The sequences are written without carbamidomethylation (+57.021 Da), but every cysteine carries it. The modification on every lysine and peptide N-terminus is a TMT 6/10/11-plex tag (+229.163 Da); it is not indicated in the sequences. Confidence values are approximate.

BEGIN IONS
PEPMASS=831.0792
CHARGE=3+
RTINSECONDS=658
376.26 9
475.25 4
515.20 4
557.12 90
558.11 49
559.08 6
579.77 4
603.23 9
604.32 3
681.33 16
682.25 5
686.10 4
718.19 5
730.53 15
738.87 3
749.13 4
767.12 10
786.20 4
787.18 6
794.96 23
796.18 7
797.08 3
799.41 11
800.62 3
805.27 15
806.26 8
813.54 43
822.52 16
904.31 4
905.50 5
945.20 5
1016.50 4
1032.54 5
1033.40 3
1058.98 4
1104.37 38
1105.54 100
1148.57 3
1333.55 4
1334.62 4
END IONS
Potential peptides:
#1 AHQDNPHEGEDQVSDQVK (99%)
Modified residues: only the fixed ones; Formula: C98[13C]8H165N29[15N]2O38; Calculated monoisotopic mass: 2490.2141 Da; Precursor mass error: +0.7 ppm; Cleavages seen: 10 of 17; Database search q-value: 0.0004; Organism: Homo sapiens
Assignments: y(1) = 376.26 | y(2) = 475.25 | b(7)^2+ = 515.20 | b(8)^2+ = 579.77 | y(3) = 603.23 | y(3) isotope = 604.32 | b(4) = 681.33 | b(4) isotope = 682.25 | y(4) = 718.19 | b(11)^2+ = 730.53 | a(5) = 767.12 | y(5) = 805.27 | y(5) isotope = 806.26 | y(6) = 904.31 | y(7) = 1032.54 | y(7) isotope = 1033.40 | y(10) = 1333.55 | y(10) isotope = 1334.62

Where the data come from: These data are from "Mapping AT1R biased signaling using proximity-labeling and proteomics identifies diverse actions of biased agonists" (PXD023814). Source organism: Homo sapiens. Experimental condition: material: cells (streptavidin-enriched proximity-labeled proteins); genotype: doxycycline-inducible AT1R-APEX overexpression; extract: biotin-streptavidin enrichment; method: TMT multiplexed labeling, Orbitrap. Enzyme used for proteolysis: trypsin. Precursor fragmentation: CID. MS2 resolution: low (0.5 m/z tolerance).